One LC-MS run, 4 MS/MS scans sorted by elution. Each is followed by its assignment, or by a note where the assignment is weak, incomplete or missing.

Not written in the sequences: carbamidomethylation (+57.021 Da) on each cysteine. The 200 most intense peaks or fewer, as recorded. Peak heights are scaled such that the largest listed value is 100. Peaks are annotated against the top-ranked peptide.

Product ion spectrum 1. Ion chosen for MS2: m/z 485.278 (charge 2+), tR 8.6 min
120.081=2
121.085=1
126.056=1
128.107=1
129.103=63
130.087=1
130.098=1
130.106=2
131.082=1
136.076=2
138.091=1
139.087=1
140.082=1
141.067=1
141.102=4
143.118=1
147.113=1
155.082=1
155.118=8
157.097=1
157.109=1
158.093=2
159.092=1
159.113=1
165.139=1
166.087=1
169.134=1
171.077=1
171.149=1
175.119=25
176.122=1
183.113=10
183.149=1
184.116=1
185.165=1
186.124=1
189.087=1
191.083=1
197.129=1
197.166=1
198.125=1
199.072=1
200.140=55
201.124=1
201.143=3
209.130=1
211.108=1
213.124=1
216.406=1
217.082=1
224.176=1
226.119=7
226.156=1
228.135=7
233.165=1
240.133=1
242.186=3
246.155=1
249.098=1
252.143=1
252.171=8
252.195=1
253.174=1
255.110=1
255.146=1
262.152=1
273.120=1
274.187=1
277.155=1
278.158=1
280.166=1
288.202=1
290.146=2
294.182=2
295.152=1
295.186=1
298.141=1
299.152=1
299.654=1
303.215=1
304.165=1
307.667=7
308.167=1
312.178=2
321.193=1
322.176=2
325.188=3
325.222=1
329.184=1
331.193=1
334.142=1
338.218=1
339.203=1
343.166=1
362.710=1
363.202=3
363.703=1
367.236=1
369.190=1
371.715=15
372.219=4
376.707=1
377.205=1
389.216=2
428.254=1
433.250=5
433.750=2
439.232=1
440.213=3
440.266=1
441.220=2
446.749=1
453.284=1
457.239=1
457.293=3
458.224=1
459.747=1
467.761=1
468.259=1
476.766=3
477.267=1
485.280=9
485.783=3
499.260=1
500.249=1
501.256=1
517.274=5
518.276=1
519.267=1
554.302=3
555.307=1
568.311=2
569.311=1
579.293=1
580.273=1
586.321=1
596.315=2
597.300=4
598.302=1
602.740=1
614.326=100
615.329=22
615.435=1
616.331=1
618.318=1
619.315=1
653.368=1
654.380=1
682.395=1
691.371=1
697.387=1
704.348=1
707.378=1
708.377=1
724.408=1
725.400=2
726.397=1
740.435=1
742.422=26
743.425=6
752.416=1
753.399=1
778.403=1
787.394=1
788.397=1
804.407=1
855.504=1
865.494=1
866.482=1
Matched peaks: 175.119 = y1 +R, 290.146 = y2 +D, 389.216 = y3 +V, 517.274 = y4 +Q, 614.326 = y5 +P, 307.667 = y5++, 742.422 = y6 +K, 371.715 = y6++, 855.504 = y7 +I, 428.254 = y7++, 228.135 = b2 +NI, 453.284 = b4 +KP, 157.109 = y1-H2O, 158.093 = y1-NH3, 273.120 = y2-NH3, 499.260 = y4-H2O, 500.249 = y4-NH3, 596.315 = y5-H2O, 597.300 = y5-NH3, 299.152 = y5-NH3++, 724.408 = y6-H2O, 725.400 = y6-NH3, 362.710 = y6-H2O++, 363.202 = y6-NH3++, 211.108 = b2-NH3, 338.218 = b3-H2O, 339.203 = b3-NH3, 778.403 = b7-NH3, 200.140 = a2, 476.766 = parent-NH3++, 485.280 = parent++, 198.125 = int PQ-CO, 226.119 = int PQ, 226.156 = int KP, 242.186 = int IK, 325.188 = int PQV, 440.213 = int PQVD, 176.122 = y1 iso1, 201.143 = a2 iso1, 299.654 = y5-NH3++ iso1, 308.167 = y5++ iso1, 363.703 = y6-NH3++ iso1, 372.219 = y6++ iso1, 441.220 = int PQVD iso1, 477.267 = parent-NH3++ iso1, 485.783 = parent++ iso1, 501.256 = y4-NH3 iso1, 518.276 = y4 iso1, 598.302 = y5-NH3 iso1, 615.329 = y5 iso1, 616.331 = y5 iso2, 743.425 = y6 iso1
Match: NIKPQVDR
Confidence: near certain
Mods: none | Chemical formula: C41H72N14O13 | Protein match: Adenosylhomocysteinase (AHCY, P23526) | Taxon: Homo sapiens | Specificity: one end was not made by the enzyme

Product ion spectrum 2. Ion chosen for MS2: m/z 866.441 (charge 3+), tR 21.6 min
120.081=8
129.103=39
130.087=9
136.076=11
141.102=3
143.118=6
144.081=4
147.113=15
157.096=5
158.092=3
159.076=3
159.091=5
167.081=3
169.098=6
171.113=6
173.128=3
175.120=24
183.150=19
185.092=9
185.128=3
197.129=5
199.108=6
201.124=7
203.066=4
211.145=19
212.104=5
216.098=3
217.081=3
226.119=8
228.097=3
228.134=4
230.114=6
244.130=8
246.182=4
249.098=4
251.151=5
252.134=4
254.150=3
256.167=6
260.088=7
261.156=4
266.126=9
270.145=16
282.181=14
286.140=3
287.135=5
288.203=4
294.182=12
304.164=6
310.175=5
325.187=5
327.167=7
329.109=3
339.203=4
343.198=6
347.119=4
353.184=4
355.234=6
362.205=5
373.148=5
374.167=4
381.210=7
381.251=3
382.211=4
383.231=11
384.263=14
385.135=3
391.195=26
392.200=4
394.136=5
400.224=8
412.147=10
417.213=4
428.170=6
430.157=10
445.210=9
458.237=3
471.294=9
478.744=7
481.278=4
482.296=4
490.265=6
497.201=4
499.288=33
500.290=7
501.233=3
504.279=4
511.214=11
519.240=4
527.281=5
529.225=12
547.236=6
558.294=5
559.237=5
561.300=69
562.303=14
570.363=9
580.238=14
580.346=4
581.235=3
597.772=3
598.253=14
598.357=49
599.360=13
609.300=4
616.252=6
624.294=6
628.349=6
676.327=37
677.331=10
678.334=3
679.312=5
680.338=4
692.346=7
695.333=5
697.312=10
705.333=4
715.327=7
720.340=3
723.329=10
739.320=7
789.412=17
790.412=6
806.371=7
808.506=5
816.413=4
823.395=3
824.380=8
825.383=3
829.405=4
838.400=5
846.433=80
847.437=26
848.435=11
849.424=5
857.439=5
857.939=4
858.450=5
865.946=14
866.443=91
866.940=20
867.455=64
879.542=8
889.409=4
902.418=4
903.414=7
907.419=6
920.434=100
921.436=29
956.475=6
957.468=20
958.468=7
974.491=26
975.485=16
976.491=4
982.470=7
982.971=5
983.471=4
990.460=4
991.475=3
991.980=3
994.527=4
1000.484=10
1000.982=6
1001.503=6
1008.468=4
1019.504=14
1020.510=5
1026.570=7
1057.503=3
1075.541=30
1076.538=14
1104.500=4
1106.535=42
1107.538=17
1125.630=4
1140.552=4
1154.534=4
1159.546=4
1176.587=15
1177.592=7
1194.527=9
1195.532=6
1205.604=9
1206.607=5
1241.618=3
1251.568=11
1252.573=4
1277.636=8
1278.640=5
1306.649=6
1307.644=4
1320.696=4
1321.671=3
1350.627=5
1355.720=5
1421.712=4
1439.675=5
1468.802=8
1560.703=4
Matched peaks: 175.120 = y1 +R, 304.164 = y2 +E, 391.195 = y3 +S, 504.279 = y4 +L, 561.300 = y5 +G, 676.327 = y6 +D, 789.412 = y7 +L, 846.433 = y8 +G, 974.491 = y9 +Q, 1075.541 = y10 +T, 1176.587 = y11 +T, 1277.636 = y12 +T, 1000.484 = y20++, 343.198 = b3 +VDK, 400.224 = b4 +G, 499.288 = b5 +V, 598.357 = b6 +V, 158.092 = y1-NH3, 287.135 = y2-NH3, 374.167 = y3-NH3, 244.130 = y4-NH3++, 829.405 = y8-NH3, 956.475 = y9-H2O, 957.468 = y9-NH3, 478.744 = y9-H2O++, 695.333 = y13-NH3++, 325.187 = b3-H2O, 481.278 = b5-H2O, 580.346 = b6-H2O, 339.203 = b7-H2O++, 471.294 = a5, 570.363 = a6, 866.443 = parent+++, 212.104 = int AGT[-18.0106], 256.167 = int GVV, 282.181 = int PLA, 286.140 = int GLD, 381.251 = int VPLA, 384.263 = int KGVV, 385.135 = int T[-18.0106]DGE, 392.200 = y3 iso1, 500.290 = b5 iso1, 562.303 = y5 iso1, 599.360 = b6 iso1, 677.331 = y6 iso1, 678.334 = y6 iso2, 790.412 = y7 iso1, 847.437 = y8 iso1, 848.435 = y8 iso2, 958.468 = y9-NH3 iso1, 1000.982 = y20++ iso1, 1076.538 = y10 iso1, 1177.592 = y11 iso1, 1278.640 = y12 iso1
Match: VDKGVVPLAGT[-18.0106]DGETTTQGLDGLSER
Confidence: toss-up
Runners-up: VDKGVVPLAGTDGE[-18.0106]TTTQGLDGLSER, long shot; VDKGVVPLAGTD[-18.0106]GETTTQGLDGLSER, long shot
The fragments leave the site open.
Protein match: Fructose-bisphosphate aldolase C (ALDOC, P09972) | Taxon: Homo sapiens

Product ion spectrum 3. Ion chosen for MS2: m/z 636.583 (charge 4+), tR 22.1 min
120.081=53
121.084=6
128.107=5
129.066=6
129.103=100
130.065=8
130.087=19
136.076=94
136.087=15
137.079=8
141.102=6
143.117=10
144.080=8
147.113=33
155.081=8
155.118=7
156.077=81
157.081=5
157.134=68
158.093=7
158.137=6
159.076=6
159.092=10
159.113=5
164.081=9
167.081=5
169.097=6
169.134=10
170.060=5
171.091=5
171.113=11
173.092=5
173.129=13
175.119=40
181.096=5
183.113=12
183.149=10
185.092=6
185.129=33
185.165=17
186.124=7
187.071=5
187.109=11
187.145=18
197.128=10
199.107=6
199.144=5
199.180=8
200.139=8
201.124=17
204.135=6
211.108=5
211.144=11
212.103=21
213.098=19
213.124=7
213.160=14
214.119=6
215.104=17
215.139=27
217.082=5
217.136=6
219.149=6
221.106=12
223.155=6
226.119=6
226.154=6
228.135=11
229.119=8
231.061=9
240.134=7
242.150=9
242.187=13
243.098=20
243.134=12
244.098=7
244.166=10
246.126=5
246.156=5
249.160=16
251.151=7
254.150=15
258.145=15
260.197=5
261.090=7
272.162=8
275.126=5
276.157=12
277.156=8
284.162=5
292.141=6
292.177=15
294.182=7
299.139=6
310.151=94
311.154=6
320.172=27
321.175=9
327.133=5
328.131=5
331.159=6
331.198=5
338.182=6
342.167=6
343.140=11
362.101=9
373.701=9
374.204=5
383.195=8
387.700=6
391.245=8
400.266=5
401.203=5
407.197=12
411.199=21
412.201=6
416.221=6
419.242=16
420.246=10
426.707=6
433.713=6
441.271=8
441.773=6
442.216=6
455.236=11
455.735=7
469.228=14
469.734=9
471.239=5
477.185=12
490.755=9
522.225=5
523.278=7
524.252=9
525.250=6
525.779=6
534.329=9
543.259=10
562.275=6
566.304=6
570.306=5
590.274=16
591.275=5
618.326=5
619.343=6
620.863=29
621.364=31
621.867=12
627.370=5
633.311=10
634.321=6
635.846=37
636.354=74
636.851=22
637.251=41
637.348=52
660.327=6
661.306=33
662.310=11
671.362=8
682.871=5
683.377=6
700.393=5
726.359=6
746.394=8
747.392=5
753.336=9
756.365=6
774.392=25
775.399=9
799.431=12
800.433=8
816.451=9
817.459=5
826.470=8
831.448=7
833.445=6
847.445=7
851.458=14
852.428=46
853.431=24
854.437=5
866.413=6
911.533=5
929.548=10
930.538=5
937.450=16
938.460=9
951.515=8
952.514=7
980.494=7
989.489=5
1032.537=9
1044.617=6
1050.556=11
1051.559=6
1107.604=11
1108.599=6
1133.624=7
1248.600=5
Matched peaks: 156.077 = y1 +H, 213.098 = y2 +G, 310.151 = y3 +P, 411.199 = y4 +T, 426.707 = y8++, 980.494 = y9 +K, 490.755 = y9++, 682.871 = y13++, 185.129 = b2 +AL, 272.162 = b3 +S, 524.252 = b5 +DH, 661.306 = b6 +H, 331.159 = b6++, 221.106 = b6+++, 774.392 = b7 +I, 387.700 = b7++, 937.450 = b8 +Y, 469.228 = b8++, 1050.556 = b9 +L, 525.779 = b9++, 292.141 = y3-H2O, 254.150 = b3-H2O, 756.365 = b7-H2O, 1032.537 = b9-H2O, 660.327 = b12-H2O++, 157.134 = a2, 244.166 = a3, 633.311 = a6, 746.394 = a7, 401.203 = int LEGT, 442.216 = int PNMV, 471.239 = int KPNM, 477.185 = int SDHH, 543.259 = int PNMVT, 136.076 = Y immonium, 137.079 = Y immonium iso1, 157.081 = y1 iso1, 158.137 = a2 iso1, 311.154 = y3 iso1, 412.201 = y4 iso1, 469.734 = b8++ iso1, 662.310 = b6 iso1, 683.377 = y13++ iso1, 747.392 = a7 iso1, 775.399 = b7 iso1, 938.460 = b8 iso1, 1051.559 = b9 iso1
Match: ALSDHHIYLEGTLLKPNMVTPGH
Confidence: near certain
Mods: none | Chemical formula: C114H179N31O33S | Protein match: Fructose-bisphosphate aldolase A (ALDOA, P04075) | Taxon: Homo sapiens | Specificity: one end was not made by the enzyme

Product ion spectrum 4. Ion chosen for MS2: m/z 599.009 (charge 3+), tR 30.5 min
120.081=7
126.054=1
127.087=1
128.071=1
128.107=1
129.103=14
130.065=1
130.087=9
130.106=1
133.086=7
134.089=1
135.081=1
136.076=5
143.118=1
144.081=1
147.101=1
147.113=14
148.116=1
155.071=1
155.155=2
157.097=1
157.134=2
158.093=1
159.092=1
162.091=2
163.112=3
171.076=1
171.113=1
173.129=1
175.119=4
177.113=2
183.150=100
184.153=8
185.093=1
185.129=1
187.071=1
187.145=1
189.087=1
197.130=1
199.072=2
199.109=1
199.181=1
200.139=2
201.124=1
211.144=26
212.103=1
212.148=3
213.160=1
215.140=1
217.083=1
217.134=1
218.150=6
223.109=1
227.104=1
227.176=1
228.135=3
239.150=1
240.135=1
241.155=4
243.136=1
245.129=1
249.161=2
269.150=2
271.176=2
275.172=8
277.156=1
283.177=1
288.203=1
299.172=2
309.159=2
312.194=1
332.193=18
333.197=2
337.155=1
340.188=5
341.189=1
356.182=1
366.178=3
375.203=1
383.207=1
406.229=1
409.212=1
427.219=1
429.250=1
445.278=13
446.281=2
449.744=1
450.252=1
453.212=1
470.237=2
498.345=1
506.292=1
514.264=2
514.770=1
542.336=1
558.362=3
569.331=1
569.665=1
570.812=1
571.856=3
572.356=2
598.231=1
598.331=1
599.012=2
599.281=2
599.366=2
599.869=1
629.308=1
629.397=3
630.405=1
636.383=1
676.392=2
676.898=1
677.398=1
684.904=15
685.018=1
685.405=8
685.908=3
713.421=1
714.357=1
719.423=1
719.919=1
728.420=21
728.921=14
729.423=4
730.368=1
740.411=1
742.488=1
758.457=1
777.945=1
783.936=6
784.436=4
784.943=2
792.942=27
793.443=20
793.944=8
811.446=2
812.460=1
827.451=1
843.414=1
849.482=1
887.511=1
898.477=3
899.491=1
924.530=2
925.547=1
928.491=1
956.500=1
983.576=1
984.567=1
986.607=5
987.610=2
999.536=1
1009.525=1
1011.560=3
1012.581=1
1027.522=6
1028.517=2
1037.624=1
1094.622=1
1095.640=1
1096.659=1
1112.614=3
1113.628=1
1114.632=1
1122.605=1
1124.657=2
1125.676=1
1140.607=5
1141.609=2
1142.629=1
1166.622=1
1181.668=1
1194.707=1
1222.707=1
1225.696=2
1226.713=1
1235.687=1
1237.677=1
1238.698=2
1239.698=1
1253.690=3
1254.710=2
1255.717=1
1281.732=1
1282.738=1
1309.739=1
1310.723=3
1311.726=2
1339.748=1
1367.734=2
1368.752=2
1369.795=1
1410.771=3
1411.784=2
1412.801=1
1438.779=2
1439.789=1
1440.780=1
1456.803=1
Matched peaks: 147.113 = y1 +K, 218.150 = y2 +A, 275.172 = y3 +G, 332.193 = y4 +G, 445.278 = y5 +L, 558.362 = y6 +I, 629.397 = y7 +A, 742.488 = y8 +L, 986.607 = y10 +PF, 571.856 = y11++ +R, 636.383 = y12++ +E, 684.904 = y13++ +P, 728.420 = y14++ +S, 792.942 = y15++ +E, 849.482 = y16++ +L, 211.144 = b2 +[+26.0157]-AL, 340.188 = b3 +E, 427.219 = b4 +S, 1166.622 = b10, 129.103 = y1-H2O, 130.087 = y1-NH3, 200.139 = y2-H2O, 201.124 = y2-NH3, 1125.676 = y11-NH3, 676.392 = y13-NH3++, 783.936 = y15-H2O++, 409.212 = b4-H2O, 183.150 = a2, 312.194 = a3, 599.012 = parent+++, 143.118 = int LG-CO, 157.097 = int SP-CO, 157.134 = int LA-CO, 171.113 = int LG, 185.093 = int SP, 185.129 = int LA, 189.087 = int ES-CO, 199.072 = int ES-H2O, 199.109 = int PE-CO, 199.181 = int IL-CO, 215.140 = int LE-CO, 217.083 = int ES, 217.134 = int PF-CO, 227.104 = int PE, 227.176 = int IL, 228.135 = int LGG, 243.136 = int LE, 245.129 = int PF, 299.172 = int LGGA, 383.207 = int PER, 429.250 = int PFLA, 470.237 = int SPER, 542.336 = int PFLAI, 740.411 = int PERPFL, 120.081 = F immonium, 130.106 = y1-H2O iso1, 148.116 = y1 iso1, 184.153 = a2 iso1, 212.148 = b2 iso1, 333.197 = y4 iso1, 341.189 = b3 iso1, 446.281 = y5 iso1, 572.356 = y11++ iso1, 630.405 = y7 iso1, 676.898 = y13-NH3++ iso1, 677.398 = y13-NH3++ iso2, 685.405 = y13++ iso1, 685.908 = y13++ iso2, 728.921 = y14++ iso1, 729.423 = y14++ iso2, 784.436 = y15-H2O++ iso1, 784.943 = y15-H2O++ iso2, 793.443 = y15++ iso1, 793.944 = y15++ iso2, 987.610 = y10 iso1
Match: [+26.0157]-ALESPERPFLAILGGAK
Confidence: very likely
Mods: an acetaldehyde adduct on the N-terminus | Protein match: Phosphoglycerate kinase 1 (PGK1, P00558) | Taxon: Homo sapiens

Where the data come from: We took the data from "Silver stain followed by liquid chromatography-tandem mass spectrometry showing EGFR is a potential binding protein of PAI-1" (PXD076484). Origin (species): Homo sapiens. Sample conditions: strain: Panc-1; material: pancreatic ductal adenocarcinoma cells; treatment: pull-down with bait Flag-PAI-1; extract: anti-Flag immunoprecipitate. The protein sample was treated with trypsin for digestion. Acquired on Q Exactive Plus with HCD.